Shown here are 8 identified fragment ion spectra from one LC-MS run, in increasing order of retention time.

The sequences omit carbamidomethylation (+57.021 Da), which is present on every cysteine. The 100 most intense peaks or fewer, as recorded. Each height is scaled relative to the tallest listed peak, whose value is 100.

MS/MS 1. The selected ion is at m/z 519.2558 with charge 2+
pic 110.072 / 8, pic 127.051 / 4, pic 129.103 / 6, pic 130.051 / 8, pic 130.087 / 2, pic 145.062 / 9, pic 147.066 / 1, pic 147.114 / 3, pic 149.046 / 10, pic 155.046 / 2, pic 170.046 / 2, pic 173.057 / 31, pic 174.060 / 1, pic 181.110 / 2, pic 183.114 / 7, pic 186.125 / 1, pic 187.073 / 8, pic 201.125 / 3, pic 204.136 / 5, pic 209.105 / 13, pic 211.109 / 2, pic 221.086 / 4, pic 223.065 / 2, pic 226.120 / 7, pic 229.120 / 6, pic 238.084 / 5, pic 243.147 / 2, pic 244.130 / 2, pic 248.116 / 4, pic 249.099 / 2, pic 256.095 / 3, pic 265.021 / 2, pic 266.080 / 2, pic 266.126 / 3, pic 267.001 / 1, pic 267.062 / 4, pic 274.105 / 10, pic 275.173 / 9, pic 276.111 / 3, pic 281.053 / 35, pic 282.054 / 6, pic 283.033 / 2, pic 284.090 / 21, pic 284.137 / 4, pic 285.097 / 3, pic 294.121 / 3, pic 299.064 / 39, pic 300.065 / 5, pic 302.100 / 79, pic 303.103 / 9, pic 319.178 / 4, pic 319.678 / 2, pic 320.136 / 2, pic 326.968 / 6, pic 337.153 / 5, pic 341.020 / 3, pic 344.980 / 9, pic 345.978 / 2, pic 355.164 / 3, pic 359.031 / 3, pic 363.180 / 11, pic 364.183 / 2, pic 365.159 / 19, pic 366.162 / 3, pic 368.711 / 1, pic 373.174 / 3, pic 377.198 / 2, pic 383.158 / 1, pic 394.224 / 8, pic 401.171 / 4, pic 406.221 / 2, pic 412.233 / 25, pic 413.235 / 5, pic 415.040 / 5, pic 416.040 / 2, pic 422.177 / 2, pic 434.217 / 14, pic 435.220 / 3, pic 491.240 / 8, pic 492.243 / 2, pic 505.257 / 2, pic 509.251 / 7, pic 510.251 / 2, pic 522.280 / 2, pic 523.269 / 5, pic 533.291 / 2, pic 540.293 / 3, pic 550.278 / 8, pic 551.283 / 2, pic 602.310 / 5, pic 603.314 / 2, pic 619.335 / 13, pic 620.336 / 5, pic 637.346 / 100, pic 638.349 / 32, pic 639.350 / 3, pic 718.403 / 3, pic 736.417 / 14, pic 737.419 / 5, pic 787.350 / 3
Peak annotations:
m/z 147.114: y1
m/z 204.136: y2
m/z 275.173: y3
m/z 412.233: y4
m/z 540.293: y5
m/z 637.346: y6
m/z 319.178: y6++
m/z 736.417: y7
m/z 368.711: y7++
m/z 173.057: b2
m/z 302.100: b3
m/z 401.171: b4
m/z 129.103: y1-H2O
m/z 130.087: y1-NH3
m/z 186.125: y2-H2O
m/z 394.224: y4-H2O
m/z 523.269: y5-NH3
m/z 155.046: b2-H2O
m/z 284.090: b3-H2O
m/z 383.158: b4-H2O
m/z 145.062: a2
m/z 274.105: a3
m/z 373.174: a4
m/z 181.110: internal HA-CO
m/z 187.073: internal GE
m/z 201.125: internal EV-CO
m/z 209.105: internal HA
m/z 211.109: internal EV-H2O
m/z 226.120: internal PQ
m/z 229.120: internal EV
m/z 266.126: internal QH
m/z 363.180: internal PQH
m/z 434.217: internal PQHA
m/z 491.240: internal PQHAG
m/z 110.072: H immonium
m/z 174.060: b2 isotope
m/z 303.103: b3 isotope
m/z 319.678: y6++ isotope
m/z 364.183: internal PQH isotope
m/z 413.235: y4 isotope
m/z 435.220: internal PQHA isotope
m/z 492.243: internal PQHAG isotope
m/z 638.349: y6 isotope
m/z 639.350: y6 2nd isotope
m/z 737.419: y7 isotope
ID: DGEVPQHAGK (confidence 99%)
Explained intensity: 63%
Measured neutral mass: 1036.497 Da

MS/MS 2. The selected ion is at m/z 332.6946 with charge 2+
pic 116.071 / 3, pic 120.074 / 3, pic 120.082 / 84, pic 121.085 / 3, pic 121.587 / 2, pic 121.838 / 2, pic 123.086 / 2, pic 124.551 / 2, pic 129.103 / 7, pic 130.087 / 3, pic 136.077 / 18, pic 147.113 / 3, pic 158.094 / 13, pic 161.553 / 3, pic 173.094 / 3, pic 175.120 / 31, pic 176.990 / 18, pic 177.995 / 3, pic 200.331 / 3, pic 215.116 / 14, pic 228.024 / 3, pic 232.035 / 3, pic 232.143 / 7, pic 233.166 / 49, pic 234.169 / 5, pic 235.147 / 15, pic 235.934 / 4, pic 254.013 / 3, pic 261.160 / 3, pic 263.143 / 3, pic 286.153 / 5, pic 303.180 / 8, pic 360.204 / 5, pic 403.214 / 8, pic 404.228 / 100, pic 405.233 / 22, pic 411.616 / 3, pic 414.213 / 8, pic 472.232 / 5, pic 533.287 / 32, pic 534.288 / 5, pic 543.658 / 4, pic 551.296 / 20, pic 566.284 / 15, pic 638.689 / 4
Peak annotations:
m/z 175.120: y1
m/z 232.143: y2
m/z 303.180: y3
m/z 404.228: y4
m/z 551.296: y5
m/z 261.160: b2
m/z 158.094: y1-NH3
m/z 215.116: y2-NH3
m/z 286.153: y3-NH3
m/z 533.287: y5-H2O
m/z 233.166: a2
m/z 173.094: internal TA
m/z 120.082: F immonium
m/z 121.085: F immonium isotope
m/z 234.169: a2 isotope
m/z 405.233: y4 isotope
m/z 534.288: y5-H2O isotope
ID: LFTAGR (confidence 98%)
Explained intensity: 72%
Measured neutral mass: 663.375 Da

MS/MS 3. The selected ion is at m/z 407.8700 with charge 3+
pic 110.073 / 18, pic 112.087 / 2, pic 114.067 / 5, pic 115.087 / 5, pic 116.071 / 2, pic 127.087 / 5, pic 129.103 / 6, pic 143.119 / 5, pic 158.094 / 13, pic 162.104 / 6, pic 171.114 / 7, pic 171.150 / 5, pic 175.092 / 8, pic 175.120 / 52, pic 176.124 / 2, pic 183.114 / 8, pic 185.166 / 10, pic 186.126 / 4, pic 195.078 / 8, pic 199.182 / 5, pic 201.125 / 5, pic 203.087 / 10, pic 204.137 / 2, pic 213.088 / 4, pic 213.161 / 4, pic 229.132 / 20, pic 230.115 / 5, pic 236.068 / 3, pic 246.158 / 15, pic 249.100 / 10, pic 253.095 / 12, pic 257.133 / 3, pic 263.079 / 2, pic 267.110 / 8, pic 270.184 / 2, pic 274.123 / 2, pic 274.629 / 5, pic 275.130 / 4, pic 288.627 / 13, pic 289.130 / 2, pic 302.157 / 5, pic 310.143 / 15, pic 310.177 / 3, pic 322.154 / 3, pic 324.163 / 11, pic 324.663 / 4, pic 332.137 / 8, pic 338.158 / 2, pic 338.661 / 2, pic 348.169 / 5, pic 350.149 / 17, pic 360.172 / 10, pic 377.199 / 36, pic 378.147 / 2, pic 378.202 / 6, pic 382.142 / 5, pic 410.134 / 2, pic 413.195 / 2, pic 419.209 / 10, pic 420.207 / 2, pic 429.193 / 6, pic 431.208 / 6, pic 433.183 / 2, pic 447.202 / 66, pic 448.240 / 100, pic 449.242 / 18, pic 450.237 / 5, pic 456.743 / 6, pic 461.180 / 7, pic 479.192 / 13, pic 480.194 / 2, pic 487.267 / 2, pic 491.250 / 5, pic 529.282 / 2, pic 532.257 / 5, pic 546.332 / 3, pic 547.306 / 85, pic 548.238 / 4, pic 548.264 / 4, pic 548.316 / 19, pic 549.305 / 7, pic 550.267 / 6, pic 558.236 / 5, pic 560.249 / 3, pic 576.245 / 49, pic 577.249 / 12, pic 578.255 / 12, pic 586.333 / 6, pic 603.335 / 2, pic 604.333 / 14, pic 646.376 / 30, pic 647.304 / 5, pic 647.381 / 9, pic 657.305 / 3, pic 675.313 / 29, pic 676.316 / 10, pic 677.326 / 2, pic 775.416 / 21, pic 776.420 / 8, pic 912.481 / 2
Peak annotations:
m/z 175.120: y1
m/z 246.158: y2
m/z 377.199: y3
m/z 448.240: y4
m/z 547.306: y5
m/z 646.376: y6
m/z 775.416: y7
m/z 912.481: y8
m/z 456.743: y8++
m/z 310.143: b3
m/z 447.202: b4
m/z 576.245: b5
m/z 288.627: b5++
m/z 675.313: b6
m/z 338.158: b6++
m/z 158.094: y1-NH3
m/z 229.132: y2-NH3
m/z 360.172: y3-NH3
m/z 431.208: y4-NH3
m/z 429.193: b4-H2O
m/z 558.236: b5-H2O
m/z 657.305: b6-H2O
m/z 419.209: a4
m/z 143.119: internal VA-CO
m/z 171.114: internal VA
m/z 175.092: internal AM-CO
m/z 203.087: internal AM
m/z 213.088: internal PD
m/z 249.100: internal HE-H2O
m/z 253.095: internal DH
m/z 267.110: internal HE
m/z 270.184: internal VVA
m/z 274.123: internal AMA
m/z 302.157: internal VAM
m/z 350.149: internal PDH
m/z 382.142: internal DHE
m/z 479.192: internal PDHE
m/z 677.326: internal PDHEVV
m/z 110.073: H immonium
m/z 112.087: R-NH3 immonium
m/z 176.124: y1 isotope
m/z 289.130: b5++ isotope
m/z 378.202: y3 isotope
m/z 449.242: y4 isotope
m/z 480.194: internal PDHE isotope
m/z 577.249: b5 isotope
m/z 647.381: y6 isotope
m/z 676.316: b6 isotope
m/z 776.420: y7 isotope
ID: PPDHEVVAMAR (confidence 90%)
Explained intensity: 76%
Measured neutral mass: 1220.588 Da

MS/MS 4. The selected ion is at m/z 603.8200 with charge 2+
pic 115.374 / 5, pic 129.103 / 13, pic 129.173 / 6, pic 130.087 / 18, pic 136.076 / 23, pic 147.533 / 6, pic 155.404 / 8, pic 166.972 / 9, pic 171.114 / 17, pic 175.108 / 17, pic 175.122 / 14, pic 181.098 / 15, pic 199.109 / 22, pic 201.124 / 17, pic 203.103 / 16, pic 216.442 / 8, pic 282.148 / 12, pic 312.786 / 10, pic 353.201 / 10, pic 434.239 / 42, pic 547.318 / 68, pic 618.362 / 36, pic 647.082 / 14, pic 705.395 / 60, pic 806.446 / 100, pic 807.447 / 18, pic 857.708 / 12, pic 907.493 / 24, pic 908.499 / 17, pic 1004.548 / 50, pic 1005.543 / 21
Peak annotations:
m/z 175.122: y1
m/z 434.239: y4
m/z 547.318: y5
m/z 618.362: y6
m/z 705.395: y7
m/z 353.201: y7++
m/z 806.446: y8
m/z 907.493: y9
m/z 1004.548: y10
m/z 203.103: b2
m/z 282.148: b3-H2O
m/z 175.108: a2
m/z 171.114: internal TP-CO
m/z 181.098: internal TP-H2O
m/z 199.109: internal TP
m/z 807.447: y8 isotope
m/z 908.499: y9 isotope
m/z 1005.543: y10 isotope
ID: TTPTTSAITASR (confidence 90%)
Explained intensity: 79%
Measured neutral mass: 1205.625 Da

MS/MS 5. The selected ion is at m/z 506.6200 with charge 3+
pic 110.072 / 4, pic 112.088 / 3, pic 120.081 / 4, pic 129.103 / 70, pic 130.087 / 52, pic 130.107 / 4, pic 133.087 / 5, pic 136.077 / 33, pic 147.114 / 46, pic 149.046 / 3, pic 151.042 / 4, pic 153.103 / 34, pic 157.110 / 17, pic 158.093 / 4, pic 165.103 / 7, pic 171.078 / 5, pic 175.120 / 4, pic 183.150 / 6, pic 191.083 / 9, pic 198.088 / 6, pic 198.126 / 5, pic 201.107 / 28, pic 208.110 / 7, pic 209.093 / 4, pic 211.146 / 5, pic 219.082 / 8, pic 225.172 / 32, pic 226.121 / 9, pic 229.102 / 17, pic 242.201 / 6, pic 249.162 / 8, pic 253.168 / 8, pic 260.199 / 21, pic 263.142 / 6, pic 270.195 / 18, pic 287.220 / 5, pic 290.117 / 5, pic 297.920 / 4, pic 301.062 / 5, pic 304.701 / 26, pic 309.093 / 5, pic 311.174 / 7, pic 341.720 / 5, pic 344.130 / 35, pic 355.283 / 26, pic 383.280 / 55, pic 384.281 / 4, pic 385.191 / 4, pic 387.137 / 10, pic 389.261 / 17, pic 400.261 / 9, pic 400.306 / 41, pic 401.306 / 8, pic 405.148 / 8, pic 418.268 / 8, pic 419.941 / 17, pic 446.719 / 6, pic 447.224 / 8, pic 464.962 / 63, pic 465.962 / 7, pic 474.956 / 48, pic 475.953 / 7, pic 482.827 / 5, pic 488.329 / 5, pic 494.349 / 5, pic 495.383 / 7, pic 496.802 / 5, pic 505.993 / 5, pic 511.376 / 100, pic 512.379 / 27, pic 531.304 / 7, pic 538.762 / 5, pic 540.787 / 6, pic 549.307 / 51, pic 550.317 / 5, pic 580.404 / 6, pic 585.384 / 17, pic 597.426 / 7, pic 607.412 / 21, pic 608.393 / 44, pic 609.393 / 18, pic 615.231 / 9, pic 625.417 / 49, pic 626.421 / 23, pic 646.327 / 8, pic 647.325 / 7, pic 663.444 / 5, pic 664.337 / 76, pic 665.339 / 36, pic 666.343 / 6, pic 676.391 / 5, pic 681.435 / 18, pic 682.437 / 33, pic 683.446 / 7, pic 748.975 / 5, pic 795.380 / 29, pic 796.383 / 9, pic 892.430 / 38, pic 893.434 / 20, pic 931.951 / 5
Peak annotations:
m/z 147.114: y1
m/z 260.199: y2
m/z 418.268: y4
m/z 549.307: y5
m/z 664.337: y6
m/z 795.380: y7
m/z 892.430: y8
m/z 446.719: y8++
m/z 129.103: y1-H2O
m/z 130.087: y1-NH3
m/z 400.261: y4-H2O
m/z 531.304: y5-H2O
m/z 646.327: y6-H2O
m/z 290.117: internal MGT
m/z 344.130: internal PMD
m/z 405.148: internal DMGT
m/z 130.107: y1-H2O isotope
m/z 647.325: y6-H2O isotope
m/z 665.339: y6 isotope
m/z 666.343: y6 2nd isotope
m/z 796.383: y7 isotope
m/z 893.434: y8 isotope
ID: [+42.0106]-KIIKTPMDMGTIK (confidence 90%) or K[+42.0106]IIKTPMDMGTIK (confidence 5%)
The site of the modification is ambiguous.
Explained intensity: 33%
Measured neutral mass: 1516.838 Da

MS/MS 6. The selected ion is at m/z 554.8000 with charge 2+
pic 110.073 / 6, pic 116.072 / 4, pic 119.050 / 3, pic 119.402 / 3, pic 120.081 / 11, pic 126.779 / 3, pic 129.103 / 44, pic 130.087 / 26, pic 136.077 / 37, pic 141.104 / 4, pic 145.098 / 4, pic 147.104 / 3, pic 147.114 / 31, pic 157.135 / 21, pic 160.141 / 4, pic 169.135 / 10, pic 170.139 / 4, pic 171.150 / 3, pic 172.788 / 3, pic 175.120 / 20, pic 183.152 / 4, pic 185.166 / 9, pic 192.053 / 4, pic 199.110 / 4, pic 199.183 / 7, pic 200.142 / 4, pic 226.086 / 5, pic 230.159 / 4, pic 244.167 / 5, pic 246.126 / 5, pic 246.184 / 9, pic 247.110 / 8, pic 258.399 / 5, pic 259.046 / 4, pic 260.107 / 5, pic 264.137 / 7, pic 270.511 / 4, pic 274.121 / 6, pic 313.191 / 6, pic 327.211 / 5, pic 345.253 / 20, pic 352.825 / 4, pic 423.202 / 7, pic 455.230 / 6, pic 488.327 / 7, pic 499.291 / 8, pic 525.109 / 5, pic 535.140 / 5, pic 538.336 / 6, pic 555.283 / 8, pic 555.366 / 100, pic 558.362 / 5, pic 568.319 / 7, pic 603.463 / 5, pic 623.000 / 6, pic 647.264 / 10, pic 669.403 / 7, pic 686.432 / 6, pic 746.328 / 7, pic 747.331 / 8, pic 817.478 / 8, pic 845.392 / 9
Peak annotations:
m/z 147.114: y1
m/z 246.184: y2
m/z 345.253: y3
m/z 558.362: y5
m/z 686.432: y6
m/z 817.478: y7
m/z 129.103: y1-H2O
m/z 130.087: y1-NH3
m/z 669.403: y6-NH3
m/z 274.121: b2-H2O
m/z 647.264: b5-H2O
m/z 746.328: b6-H2O
m/z 747.331: b6-NH3
m/z 845.392: b7-H2O
m/z 264.137: a2
m/z 313.191: internal NVV
m/z 136.077: Y immonium
ID: QYMQNVVVK (confidence 99%)
Explained intensity: 41%
Measured neutral mass: 1107.585 Da

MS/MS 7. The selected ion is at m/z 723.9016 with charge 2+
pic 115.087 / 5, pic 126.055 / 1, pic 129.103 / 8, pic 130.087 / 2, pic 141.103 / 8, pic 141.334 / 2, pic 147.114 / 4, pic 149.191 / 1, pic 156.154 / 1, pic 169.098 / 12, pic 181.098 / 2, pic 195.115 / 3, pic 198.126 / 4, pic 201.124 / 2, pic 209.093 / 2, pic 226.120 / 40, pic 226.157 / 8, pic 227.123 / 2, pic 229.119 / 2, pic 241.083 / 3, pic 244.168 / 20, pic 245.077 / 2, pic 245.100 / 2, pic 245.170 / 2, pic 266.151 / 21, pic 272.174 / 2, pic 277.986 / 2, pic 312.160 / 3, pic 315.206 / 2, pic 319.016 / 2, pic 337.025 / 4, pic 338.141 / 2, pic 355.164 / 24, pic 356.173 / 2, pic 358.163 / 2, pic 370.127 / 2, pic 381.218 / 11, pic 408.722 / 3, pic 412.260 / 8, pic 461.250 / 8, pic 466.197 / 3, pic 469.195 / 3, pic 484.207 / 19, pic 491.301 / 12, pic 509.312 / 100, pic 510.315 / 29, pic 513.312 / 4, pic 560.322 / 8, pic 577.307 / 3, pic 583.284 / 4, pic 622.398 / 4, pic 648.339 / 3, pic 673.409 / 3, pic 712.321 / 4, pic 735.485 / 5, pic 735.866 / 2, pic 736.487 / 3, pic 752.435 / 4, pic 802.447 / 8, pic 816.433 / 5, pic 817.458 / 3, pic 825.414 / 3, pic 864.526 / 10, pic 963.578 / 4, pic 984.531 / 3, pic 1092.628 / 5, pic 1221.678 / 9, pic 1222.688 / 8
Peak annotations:
m/z 147.114: y1
m/z 244.168: y2
m/z 315.206: y3
m/z 412.260: y4
m/z 509.312: y5
m/z 622.398: y6
m/z 735.485: y7
m/z 864.526: y8
m/z 1092.628: y10
m/z 1221.678: y11
m/z 226.120: b2
m/z 355.164: b3
m/z 484.207: b4
m/z 712.321: b6
m/z 825.414: b7
m/z 129.103: y1-H2O
m/z 130.087: y1-NH3
m/z 226.157: y2-H2O
m/z 209.093: b2-NH3
m/z 338.141: b3-NH3
m/z 466.197: b4-H2O
m/z 198.126: a2
m/z 141.103: internal PA-CO
m/z 169.098: internal PA
m/z 195.115: internal PP
m/z 201.124: internal EV-CO
m/z 229.119: internal EV
m/z 266.151: internal PPA
m/z 358.163: internal EEV
m/z 227.123: b2 isotope
m/z 245.170: y2 isotope
m/z 510.315: y5 isotope
m/z 736.487: y7 isotope
m/z 1222.688: y11 isotope
ID: PQEEVELLPPAPK (confidence 99%)
Explained intensity: 75%
Measured neutral mass: 1445.789 Da

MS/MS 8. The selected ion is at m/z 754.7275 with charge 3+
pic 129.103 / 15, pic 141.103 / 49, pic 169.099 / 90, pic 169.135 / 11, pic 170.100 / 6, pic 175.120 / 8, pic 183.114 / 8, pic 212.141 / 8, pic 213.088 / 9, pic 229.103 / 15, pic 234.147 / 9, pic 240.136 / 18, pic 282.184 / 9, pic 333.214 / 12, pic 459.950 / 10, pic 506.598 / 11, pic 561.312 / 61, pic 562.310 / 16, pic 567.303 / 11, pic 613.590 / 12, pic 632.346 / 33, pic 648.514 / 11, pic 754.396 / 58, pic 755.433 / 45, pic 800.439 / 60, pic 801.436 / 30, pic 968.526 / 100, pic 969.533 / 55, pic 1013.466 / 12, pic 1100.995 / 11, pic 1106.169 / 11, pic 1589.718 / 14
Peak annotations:
m/z 234.147: y2
m/z 333.214: y3
m/z 561.312: y5
m/z 632.346: y6
m/z 800.439: y8
m/z 968.526: y10
m/z 1013.466: b9
m/z 129.103: y1-H2O
m/z 212.141: b2-CH4SO
m/z 141.103: internal AP-CO
m/z 169.099: internal AP
m/z 213.088: internal PD
m/z 229.103: internal PM
m/z 240.136: internal APA
m/z 282.184: internal PAL
m/z 170.100: internal AP isotope
m/z 801.436: y8 isotope
m/z 969.533: y10 isotope
ID: KM[+15.9949]PDEPVEAPALPAPAAPMVSK (confidence 90%)
Explained intensity: 71%
Measured neutral mass: 2261.161 Da

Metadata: Sampled organism(s): Homo sapiens. The method of fragmentation was HCD.